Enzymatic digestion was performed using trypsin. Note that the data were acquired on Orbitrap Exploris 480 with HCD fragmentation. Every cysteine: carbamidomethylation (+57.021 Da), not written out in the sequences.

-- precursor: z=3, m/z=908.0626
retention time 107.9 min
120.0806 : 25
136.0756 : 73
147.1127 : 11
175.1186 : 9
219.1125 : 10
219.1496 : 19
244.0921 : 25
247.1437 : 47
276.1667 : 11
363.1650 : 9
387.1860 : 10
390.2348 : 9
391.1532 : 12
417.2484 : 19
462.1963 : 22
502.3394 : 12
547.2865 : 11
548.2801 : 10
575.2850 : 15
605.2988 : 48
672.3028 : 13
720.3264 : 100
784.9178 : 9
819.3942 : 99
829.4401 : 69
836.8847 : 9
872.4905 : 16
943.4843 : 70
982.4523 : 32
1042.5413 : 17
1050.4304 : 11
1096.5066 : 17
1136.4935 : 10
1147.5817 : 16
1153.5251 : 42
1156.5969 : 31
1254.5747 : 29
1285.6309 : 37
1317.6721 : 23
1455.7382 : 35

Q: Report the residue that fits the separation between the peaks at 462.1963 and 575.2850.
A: The gap comes to 113.0887. The residue that fits is leucine or isoleucine (L/I), residue mass 113.0841.

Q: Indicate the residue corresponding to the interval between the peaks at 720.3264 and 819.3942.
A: The separation is 99.0678, consistent with valine (V) at residue mass 99.0684.

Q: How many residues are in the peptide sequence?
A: It has 26 residues.

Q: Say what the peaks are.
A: y1 (175.1186), y2 (276.1667), y5 (548.2801), y6 (605.2988), y7 (720.3264), y8 (819.3942), y9 (982.4523), y10 (1096.5066), y11 (1153.5251), y12 (1254.5747), y16^2 (836.8847), b3 (244.0921), b5 (462.1963), b6 (575.2850), b10 (1050.4304), y11-NH3 (1136.4935), b7-NH3 (672.3028), a6 (547.2865), internal-AF (219.1125), Imm-F (120.0806), Imm-Y (136.0756)

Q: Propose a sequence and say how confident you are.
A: GDAFALNMDDPTGYTGNYVDGNSATR
Estimated confidence: 99%
Likely interfering peptide: VFIGLENVNPDNLTAAK (2+), giving y1 (147.1127), b2 (247.1437), y4 (390.2348), b4 (417.2484), y8 (829.4401), b8 (872.4905), y9 (943.4843), y11 (1156.5969), y12 (1285.6309), y14 (1455.7382)